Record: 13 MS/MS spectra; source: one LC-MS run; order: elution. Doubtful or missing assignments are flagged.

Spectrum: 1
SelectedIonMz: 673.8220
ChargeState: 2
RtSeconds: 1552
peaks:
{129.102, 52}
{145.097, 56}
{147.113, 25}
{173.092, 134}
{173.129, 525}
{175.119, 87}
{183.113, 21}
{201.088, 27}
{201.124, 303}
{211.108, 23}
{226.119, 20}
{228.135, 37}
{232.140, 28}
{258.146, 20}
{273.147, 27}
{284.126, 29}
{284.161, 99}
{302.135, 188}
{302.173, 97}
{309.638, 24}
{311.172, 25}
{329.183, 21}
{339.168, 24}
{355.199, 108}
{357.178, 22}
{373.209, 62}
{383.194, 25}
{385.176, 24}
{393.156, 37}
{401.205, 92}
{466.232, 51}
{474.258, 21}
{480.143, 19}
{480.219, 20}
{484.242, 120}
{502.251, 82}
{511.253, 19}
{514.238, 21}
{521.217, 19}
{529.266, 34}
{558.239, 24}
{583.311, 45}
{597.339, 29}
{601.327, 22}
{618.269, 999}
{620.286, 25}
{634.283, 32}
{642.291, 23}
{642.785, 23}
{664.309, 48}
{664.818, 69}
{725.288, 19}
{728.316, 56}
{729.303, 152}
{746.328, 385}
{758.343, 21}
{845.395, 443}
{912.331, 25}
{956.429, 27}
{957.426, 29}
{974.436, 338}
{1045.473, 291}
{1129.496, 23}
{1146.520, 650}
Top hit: TVTAEVQPQC[+58.0055]GR, 0.90
What each peak is: {"618.269": "y5+", "1146.520": "y10+", "173.129": "a2+", "845.395": "y7+", "746.328": "y6+", "974.436": "y8+", "201.124": "b2+", "1045.473": "y9+", "302.135": "int TAE", "729.303": "y6-NH3+", "173.092": "int TA", "484.242": "b5-H2O+", "355.199": "b4-H2O+", "284.161": "b3-H2O+", "302.173": "b3+", "401.205": "int VTAE", "175.119": "y1+", "502.251": "b5+", "664.818": "precursor-H2O++", "373.209": "b4+", "145.097": "int TA-CO", "583.311": "b6-H2O+", "228.135": "int VQ", "393.156": "y3+", "284.126": "int TAE-H2O", "957.426": "y8-H2O+ iso1", "232.140": "y2+", "201.088": "int AE", "956.429": "y8-H2O+", "339.168": "int EVQ-H2O", "1129.496": "y10-NH3+", "601.327": "b6+", "357.178": "int EVQ", "474.258": "a5+", "514.238": "y9-H2O++", "183.113": "b2-H2O+", "226.119": "int QP", "521.217": "y4+"}

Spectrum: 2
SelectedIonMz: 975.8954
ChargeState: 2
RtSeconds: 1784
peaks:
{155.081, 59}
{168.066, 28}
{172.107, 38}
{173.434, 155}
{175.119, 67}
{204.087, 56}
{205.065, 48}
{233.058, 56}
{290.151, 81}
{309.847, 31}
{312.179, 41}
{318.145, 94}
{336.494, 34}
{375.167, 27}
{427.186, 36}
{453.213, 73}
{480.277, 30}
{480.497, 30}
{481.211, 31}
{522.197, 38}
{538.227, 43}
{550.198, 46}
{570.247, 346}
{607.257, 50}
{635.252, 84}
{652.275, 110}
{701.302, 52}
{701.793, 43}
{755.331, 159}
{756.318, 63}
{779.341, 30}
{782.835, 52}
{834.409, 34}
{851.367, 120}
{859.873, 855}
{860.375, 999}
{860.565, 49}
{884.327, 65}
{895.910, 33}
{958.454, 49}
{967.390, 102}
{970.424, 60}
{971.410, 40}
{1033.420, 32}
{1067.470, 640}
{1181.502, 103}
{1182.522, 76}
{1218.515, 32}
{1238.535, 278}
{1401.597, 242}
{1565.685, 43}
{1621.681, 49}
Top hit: C[+58.0055]APGYYGNPSQGQPC[+58.0055]HR, 0.90
What each peak is: {"860.375": "y15++ iso1", "859.873": "y15++", "1067.470": "y9+", "570.247": "y4+", "1238.535": "y11+", "1401.597": "y12+", "755.331": "y6+", "851.367": "y15-NH3++", "652.275": "int PGYYGN", "1181.502": "y10+", "967.390": "precursor-NH3++", "318.145": "int PGY", "1182.522": "y10+ iso1", "175.119": "y1+", "884.327": "b8+", "970.424": "y8+", "155.081": "int PG", "233.058": "b2+", "782.835": "y13++", "701.302": "y12++", "1621.681": "y14+", "205.065": "a2+", "550.198": "b5+", "701.793": "y12++ iso1", "538.227": "int PGYYG", "312.179": "y2+", "522.197": "a5+", "481.211": "int PGYY"}

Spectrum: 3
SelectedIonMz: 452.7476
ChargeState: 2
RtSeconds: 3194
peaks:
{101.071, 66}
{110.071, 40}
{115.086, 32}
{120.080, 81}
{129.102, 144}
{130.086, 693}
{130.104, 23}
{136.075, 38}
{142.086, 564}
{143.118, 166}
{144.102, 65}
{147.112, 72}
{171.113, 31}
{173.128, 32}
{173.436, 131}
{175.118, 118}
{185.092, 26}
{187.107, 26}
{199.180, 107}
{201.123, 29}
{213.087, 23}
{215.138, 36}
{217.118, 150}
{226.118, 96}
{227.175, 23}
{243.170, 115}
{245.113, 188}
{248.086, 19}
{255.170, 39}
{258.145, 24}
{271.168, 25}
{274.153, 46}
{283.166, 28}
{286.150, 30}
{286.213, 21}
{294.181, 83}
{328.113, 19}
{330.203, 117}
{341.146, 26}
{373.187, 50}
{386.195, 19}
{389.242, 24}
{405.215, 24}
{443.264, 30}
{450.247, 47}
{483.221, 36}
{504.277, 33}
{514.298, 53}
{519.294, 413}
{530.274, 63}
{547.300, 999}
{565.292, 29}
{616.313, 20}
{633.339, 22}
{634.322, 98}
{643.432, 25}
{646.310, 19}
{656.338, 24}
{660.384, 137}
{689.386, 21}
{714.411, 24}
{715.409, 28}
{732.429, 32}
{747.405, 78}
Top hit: EDRFIPK, 0.60 / MLREDLK, 0.20
Different peptides fit this precursor.
What each peak is, taking the likeliest candidate: {"130.086": "y1-NH3+", "129.102": "y1-H2O+", "120.080": "Imm-F", "147.112": "y1+", "373.187": "a3+", "130.104": "y1-H2O+ iso1"}

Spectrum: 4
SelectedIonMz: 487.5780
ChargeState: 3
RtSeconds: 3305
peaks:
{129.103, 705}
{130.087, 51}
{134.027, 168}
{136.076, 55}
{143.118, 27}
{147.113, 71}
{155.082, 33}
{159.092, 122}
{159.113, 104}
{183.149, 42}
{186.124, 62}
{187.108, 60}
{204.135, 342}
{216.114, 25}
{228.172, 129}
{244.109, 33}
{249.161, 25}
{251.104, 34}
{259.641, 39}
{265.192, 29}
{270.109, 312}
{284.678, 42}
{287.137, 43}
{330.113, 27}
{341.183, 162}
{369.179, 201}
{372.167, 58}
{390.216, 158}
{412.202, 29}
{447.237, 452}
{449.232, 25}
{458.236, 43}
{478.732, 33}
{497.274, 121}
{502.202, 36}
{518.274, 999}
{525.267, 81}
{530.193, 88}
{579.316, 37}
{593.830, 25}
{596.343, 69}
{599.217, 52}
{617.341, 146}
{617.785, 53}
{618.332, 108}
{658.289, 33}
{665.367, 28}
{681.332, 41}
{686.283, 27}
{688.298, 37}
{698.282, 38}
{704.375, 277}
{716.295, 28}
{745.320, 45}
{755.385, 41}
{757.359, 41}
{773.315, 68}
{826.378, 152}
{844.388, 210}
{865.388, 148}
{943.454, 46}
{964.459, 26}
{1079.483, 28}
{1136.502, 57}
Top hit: VKPGDVC[+58.0055]SVAGWGK, 0.90
What each peak is: {"518.274": "y5+", "129.103": "y1-H2O+", "447.237": "y4+", "204.135": "y2+", "270.109": "int PGD", "704.375": "y7+", "844.388": "b8+", "369.179": "int PGDV", "390.216": "y3+", "826.378": "b8-H2O+", "865.388": "y8+", "617.341": "y6+", "228.172": "b2+", "159.092": "Imm-W", "497.274": "b5+", "530.193": "int PGDVC[+58.0055]", "147.113": "y1+", "596.343": "b6+", "186.124": "y2-H2O+", "187.108": "y2-NH3+", "372.167": "int AGWG", "1136.502": "y11+", "130.087": "y1-NH3+", "943.454": "b9+", "757.359": "b7+", "681.332": "y13++", "259.641": "y5++", "579.316": "b6-NH3+", "155.082": "int PG", "244.109": "int GW", "1079.483": "y10+", "964.459": "y9+", "216.114": "int GW-CO"}

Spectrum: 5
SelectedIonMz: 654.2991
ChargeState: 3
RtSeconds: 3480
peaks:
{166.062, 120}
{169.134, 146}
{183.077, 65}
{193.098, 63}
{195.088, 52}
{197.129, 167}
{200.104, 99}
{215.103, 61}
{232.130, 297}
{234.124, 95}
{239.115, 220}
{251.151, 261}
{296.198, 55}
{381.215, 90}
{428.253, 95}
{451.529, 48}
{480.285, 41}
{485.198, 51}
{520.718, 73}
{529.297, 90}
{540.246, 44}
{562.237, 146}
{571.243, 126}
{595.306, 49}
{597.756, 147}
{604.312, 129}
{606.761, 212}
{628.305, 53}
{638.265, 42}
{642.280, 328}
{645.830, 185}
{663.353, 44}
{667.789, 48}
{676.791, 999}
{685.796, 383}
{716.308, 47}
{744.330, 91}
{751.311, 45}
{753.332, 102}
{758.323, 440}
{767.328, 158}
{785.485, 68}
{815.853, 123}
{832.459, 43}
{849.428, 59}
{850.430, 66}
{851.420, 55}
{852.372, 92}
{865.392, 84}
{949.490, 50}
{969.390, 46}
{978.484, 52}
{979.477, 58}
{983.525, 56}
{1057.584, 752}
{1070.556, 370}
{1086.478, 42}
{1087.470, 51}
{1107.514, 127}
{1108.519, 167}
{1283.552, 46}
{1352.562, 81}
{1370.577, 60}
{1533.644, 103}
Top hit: DRDNHC[+58.0055]GLATAASYPVVN, 0.90
What each peak is: {"676.791": "b13-H2O++", "758.323": "b14-H2O++", "685.796": "b13++", "642.280": "b12++", "232.130": "y2+", "606.761": "b11++", "197.129": "int PV", "767.328": "b14++", "597.756": "b11-H2O++", "169.134": "int PV-CO", "562.237": "b10-H2O++", "571.243": "b10++", "815.853": "b15++", "1533.644": "b14+", "428.253": "y4+", "865.392": "b16++", "1352.562": "b13-H2O+", "520.718": "b9++", "215.103": "y2-NH3+", "1370.577": "b13+", "296.198": "int PVV", "485.198": "b8++", "1283.552": "b12+", "969.390": "b8+", "638.265": "b5+"}

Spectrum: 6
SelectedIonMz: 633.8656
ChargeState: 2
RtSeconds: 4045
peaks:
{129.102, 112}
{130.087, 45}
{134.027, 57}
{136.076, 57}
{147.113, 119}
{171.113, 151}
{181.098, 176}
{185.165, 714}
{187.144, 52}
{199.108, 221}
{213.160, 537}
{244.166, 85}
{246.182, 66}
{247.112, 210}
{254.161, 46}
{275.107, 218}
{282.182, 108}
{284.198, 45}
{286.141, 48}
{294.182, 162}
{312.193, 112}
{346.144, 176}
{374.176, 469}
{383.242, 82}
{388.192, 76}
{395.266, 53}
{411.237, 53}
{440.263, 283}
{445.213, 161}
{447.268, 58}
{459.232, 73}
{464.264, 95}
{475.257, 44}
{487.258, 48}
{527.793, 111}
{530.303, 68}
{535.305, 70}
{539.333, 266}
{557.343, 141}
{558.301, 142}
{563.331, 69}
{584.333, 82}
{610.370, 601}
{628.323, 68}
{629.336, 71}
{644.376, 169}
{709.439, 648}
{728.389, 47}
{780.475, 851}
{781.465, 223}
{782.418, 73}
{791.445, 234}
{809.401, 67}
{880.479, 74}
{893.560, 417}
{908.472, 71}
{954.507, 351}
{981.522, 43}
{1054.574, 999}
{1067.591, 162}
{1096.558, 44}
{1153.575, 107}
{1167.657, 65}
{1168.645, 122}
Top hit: VLC[+58.0055]LAVAVGHVK, 0.90
What each peak is: {"1054.574": "y10+", "780.475": "y8+", "185.165": "a2+", "709.439": "y7+", "610.370": "y6+", "213.160": "b2+", "374.176": "b3+", "893.560": "y9+", "440.263": "y4+", "539.333": "y5+", "275.107": "int LC[+58.0055]", "247.112": "int LC[+58.0055]-CO", "346.144": "int C[+58.0055]LA", "445.213": "int C[+58.0055]LAV", "558.301": "b5+", "147.113": "y1+", "129.102": "y1-H2O+", "527.793": "y10++", "584.333": "y11++", "383.242": "y3+", "388.192": "int LC[+58.0055]L", "459.232": "int LC[+58.0055]LA", "530.303": "a5+", "246.182": "y2+", "1167.657": "y11+", "487.258": "b4+", "130.087": "y1-NH3+", "284.198": "int LAV"}
Further peaks fit a co-eluting peptide: IGDTVSFSIEAK, charge 2, m/z 633.83; its peaks: b2+ 171.113, b3+ 286.141, y8+ 880.479, y9+ 981.522, y10+ 1096.558, y11+ 1153.575

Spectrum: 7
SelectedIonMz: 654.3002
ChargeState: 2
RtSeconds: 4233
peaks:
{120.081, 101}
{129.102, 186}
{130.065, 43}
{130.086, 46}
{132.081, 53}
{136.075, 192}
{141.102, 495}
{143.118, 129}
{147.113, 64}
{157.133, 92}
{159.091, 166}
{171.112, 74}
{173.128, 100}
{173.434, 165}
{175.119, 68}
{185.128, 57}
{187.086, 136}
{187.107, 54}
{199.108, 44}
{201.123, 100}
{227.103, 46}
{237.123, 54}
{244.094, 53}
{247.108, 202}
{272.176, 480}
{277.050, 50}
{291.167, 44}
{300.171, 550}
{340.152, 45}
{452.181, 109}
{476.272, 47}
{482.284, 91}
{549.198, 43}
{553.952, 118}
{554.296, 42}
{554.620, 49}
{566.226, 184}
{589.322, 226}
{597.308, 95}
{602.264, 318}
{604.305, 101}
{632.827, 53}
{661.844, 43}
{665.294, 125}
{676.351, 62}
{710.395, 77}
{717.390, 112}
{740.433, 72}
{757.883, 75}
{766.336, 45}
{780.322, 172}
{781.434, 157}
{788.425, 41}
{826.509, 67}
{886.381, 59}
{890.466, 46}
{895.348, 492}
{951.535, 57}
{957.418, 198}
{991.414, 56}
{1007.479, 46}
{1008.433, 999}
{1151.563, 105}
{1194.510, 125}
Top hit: IWLDDVNC[+58.0055]SGK, 0.90
What each peak is: {"1008.433": "y9+", "300.171": "b2+", "895.348": "y8+", "272.176": "a2+", "129.102": "y1-H2O+", "566.226": "y5+", "780.322": "y7+", "159.091": "Imm-W", "1194.510": "y10+", "665.294": "y6+", "452.181": "y4+", "147.113": "y1+", "991.414": "y9-NH3+", "187.107": "y2-NH3+", "130.086": "y1-NH3+", "291.167": "y3+", "549.198": "y5-NH3+"}

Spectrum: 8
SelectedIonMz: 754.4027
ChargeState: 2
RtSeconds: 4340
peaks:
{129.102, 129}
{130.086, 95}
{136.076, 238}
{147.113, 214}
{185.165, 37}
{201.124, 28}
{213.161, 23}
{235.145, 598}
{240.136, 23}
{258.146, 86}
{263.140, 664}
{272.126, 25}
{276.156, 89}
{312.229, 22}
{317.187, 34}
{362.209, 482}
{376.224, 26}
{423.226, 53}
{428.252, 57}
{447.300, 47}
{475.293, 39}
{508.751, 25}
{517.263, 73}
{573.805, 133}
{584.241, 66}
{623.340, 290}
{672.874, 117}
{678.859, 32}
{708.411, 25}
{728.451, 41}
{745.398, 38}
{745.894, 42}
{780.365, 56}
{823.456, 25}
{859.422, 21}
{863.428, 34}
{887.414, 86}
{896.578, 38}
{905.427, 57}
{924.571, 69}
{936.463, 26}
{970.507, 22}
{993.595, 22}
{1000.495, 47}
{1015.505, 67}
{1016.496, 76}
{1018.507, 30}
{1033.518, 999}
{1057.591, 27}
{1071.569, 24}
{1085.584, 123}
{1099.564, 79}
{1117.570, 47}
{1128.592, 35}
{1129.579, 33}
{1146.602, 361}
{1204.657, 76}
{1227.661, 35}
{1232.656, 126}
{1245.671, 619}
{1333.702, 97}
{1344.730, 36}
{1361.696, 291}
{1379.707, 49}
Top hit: YVVLPRPVC[+58.0055]FEK, 0.90
What each peak is: {"1033.518": "y8+", "263.140": "b2+", "1245.671": "y10+", "235.145": "a2+", "362.209": "b3+", "1146.602": "y9+", "1361.696": "b11+", "623.340": "y10++", "136.076": "Imm-Y", "147.113": "y1+", "573.805": "y9++", "129.102": "y1-H2O+", "1232.656": "b10+", "1085.584": "b9+", "672.874": "y11++", "1333.702": "a11+", "130.086": "y1-NH3+", "276.156": "y2+", "258.146": "y2-H2O+", "1204.657": "a10+", "1016.496": "y8-NH3+", "517.263": "y8++", "924.571": "b8+", "1015.505": "y8-H2O+", "584.241": "y4+", "780.365": "y6+", "423.226": "y3+", "447.300": "a4+", "745.894": "precursor-NH3++", "728.451": "b6+", "475.293": "b4+", "745.398": "precursor-H2O++", "896.578": "a8+", "185.165": "int VL-CO", "1344.730": "y11+", "1128.592": "y9-H2O+", "1227.661": "y10-H2O+", "1129.579": "y9-NH3+", "1057.591": "a9+", "936.463": "y7+", "508.751": "y8-NH3++", "213.161": "int VL", "312.229": "int VVL"}

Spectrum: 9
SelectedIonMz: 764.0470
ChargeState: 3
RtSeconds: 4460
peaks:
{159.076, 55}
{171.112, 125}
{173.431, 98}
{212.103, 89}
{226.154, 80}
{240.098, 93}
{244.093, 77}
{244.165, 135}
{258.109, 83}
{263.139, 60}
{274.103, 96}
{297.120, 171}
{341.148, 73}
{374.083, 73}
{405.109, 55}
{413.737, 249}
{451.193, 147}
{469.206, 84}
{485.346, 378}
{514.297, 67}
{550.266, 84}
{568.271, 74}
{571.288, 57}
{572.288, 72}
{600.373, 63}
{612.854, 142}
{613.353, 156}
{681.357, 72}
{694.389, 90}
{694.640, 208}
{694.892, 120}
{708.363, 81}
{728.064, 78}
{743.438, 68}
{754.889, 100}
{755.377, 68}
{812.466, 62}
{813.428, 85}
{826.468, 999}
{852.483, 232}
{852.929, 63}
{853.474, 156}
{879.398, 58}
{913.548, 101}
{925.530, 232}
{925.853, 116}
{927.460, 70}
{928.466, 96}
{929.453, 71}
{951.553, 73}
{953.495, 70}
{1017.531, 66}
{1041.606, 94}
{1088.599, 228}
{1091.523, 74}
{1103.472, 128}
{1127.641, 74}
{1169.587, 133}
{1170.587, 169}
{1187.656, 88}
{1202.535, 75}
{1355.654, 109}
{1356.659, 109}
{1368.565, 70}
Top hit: EQGATVLC[+58.0055]GGEVYVPEDPKLK, 0.90
What each peak is: {"826.468": "y7+", "485.346": "y4+", "413.737": "y7++", "925.530": "y8+", "1088.599": "y9+", "297.120": "b3-H2O+", "1103.472": "b11+", "240.098": "b2-H2O+", "1187.656": "y10+", "469.206": "b5-H2O+", "258.109": "b2+", "226.154": "int PK", "244.093": "int GGE", "1202.535": "b12+", "568.271": "b6-H2O+", "681.357": "b7-H2O+", "600.373": "y5+", "852.929": "y15++", "263.139": "int VY", "405.109": "int C[+58.0055]GGE"}

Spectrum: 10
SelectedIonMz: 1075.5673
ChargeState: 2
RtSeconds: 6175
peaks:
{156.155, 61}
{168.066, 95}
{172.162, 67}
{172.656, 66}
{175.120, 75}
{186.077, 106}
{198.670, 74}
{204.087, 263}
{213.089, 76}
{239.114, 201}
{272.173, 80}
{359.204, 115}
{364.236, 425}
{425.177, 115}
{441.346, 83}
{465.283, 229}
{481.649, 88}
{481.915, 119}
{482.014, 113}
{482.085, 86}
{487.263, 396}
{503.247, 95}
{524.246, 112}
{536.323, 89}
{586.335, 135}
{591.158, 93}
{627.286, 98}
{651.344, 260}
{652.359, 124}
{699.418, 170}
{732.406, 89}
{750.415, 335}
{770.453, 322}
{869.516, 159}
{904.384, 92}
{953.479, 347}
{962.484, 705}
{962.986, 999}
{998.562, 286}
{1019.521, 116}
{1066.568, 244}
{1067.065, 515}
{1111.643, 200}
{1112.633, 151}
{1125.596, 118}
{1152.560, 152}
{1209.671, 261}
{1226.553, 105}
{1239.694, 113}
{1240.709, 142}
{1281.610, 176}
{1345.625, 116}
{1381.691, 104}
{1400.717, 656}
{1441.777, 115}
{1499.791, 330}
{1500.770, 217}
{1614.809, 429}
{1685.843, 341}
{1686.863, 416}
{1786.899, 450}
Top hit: LLHTADVC[+58.0055]QLEVALVGASPR, 0.90
What each peak is: {"962.986": "y18++ iso1", "962.484": "y18++", "1400.717": "y13+", "1067.065": "precursor-NH3++", "1786.899": "y17+", "1614.809": "y15+", "364.236": "b3+", "1686.863": "y16+ iso1", "487.263": "y5+", "953.479": "y18-H2O++", "1685.843": "y16+", "750.415": "b7+", "1499.791": "y14+", "770.453": "y8+", "998.562": "y10+", "651.344": "b6+", "1066.568": "precursor-H2O++", "465.283": "b4+", "1500.770": "y14+ iso1", "239.114": "int HT", "1111.643": "y11+", "1281.610": "b11+", "699.418": "y7+", "869.516": "y9+", "1152.560": "b10+", "1112.633": "y11+ iso1", "1240.709": "y12+ iso1", "586.335": "y6+", "359.204": "y3+", "425.177": "int HTAD", "1239.694": "y12+", "732.406": "b7-H2O+", "536.323": "b5+", "272.173": "y2+", "175.120": "y1+"}

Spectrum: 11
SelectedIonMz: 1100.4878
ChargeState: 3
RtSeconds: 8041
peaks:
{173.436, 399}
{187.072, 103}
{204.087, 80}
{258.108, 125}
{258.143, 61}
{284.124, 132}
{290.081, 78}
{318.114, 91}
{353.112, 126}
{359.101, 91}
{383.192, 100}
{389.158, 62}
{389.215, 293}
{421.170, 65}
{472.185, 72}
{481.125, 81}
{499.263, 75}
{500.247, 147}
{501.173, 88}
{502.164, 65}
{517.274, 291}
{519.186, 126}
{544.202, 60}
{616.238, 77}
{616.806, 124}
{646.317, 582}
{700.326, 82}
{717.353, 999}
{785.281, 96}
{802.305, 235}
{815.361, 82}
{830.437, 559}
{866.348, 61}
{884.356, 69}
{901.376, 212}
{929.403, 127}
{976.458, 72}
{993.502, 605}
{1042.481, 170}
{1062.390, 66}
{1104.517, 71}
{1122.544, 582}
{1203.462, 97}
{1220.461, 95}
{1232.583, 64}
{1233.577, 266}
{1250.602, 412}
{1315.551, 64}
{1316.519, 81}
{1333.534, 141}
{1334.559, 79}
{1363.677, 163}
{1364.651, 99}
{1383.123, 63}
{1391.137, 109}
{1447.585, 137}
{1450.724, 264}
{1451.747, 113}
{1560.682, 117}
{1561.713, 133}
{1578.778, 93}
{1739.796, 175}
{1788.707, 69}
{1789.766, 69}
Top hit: GEMSNPGEVC[+58.0055]SALNLC[+58.0055]QSLQEYLAEQNQK, 0.90
What each peak is: {"717.353": "y6+", "993.502": "y8+", "646.317": "y5+", "1122.544": "y9+", "830.437": "y7+", "1250.602": "y10+", "389.215": "y3+", "517.274": "y4+", "1233.577": "y10-NH3+", "1450.724": "y12+", "802.305": "b8+", "901.376": "b9+", "1739.796": "y14+", "1363.677": "y11+", "500.247": "y4-NH3+", "1333.534": "b13+", "1447.585": "b14+", "284.124": "int PGE", "519.186": "b5+", "258.108": "int QE", "616.806": "y10-H2O++", "1560.682": "b15+", "1451.747": "y12+ iso1", "1391.137": "y24++", "187.072": "b2+", "383.192": "int PGEV", "785.281": "b8-NH3+", "1220.461": "b12+", "1578.778": "y13+", "318.114": "b3+", "501.173": "b5-H2O+", "700.326": "y6-NH3+", "1316.519": "b13-NH3+", "1334.559": "b13+ iso1", "290.081": "int C[+58.0055]Q", "616.238": "b6+", "499.263": "y4-H2O+", "1062.390": "b10+", "502.164": "b5-NH3+", "421.170": "int QEY", "1232.583": "y10-H2O+", "258.143": "y2-NH3+", "544.202": "int PGEVC[+58.0055]"}

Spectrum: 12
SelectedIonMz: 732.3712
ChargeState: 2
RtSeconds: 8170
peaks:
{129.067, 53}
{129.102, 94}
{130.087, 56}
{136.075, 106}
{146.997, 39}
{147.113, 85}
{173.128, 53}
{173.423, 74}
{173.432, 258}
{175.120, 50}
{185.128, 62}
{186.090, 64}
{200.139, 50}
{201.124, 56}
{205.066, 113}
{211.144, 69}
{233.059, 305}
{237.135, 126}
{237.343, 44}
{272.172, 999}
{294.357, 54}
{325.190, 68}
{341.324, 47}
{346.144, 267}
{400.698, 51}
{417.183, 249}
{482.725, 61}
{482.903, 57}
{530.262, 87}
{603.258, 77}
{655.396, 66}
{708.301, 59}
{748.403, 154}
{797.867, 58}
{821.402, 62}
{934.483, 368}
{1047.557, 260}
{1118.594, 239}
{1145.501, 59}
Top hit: C[+58.0055]AIALWFTLDPR, 0.90
What each peak is: {"272.172": "y2+", "934.483": "y7+", "233.059": "b2+", "346.144": "b3+", "1047.557": "y8+", "417.183": "b4+", "1118.594": "y9+", "748.403": "y6+", "205.066": "a2+", "530.262": "b5+", "185.128": "int AI", "175.120": "y1+"}

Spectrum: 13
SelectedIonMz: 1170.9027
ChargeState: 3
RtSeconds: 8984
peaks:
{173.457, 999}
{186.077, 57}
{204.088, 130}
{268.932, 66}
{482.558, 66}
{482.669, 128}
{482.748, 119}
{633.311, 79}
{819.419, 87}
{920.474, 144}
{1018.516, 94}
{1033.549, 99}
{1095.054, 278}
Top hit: TAGDHPGRAVQTLQM[+15.9949]ELQQIM[+15.9949]KGNFSSFMQK, 0.20 / TAGDHPGRAVQTLQM[+15.9949]ELQQIMKGNFSSFM[+15.9949]QK, 0.20 / TAGDHPGRAVQTLQMELQQIM[+15.9949]KGNFSSFM[+15.9949]QK, 0.20 / GLLEPQIDDPDSNLEEVIDEANALTSVDNLGSK, 0.15
What each peak is, taking the likeliest candidate: {"1095.054": "y18-H2O++"}

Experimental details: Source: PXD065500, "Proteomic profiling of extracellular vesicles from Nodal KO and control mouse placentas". The sample analysed here came from Mus musculus. Sample conditions: material: placental extracellular vesicles; time: embryonic day 10.5; extract: size exclusion chromatography EVs, gel band. The proteins were cleaved with trypsin. The instrument in this experiment was Orbitrap Fusion.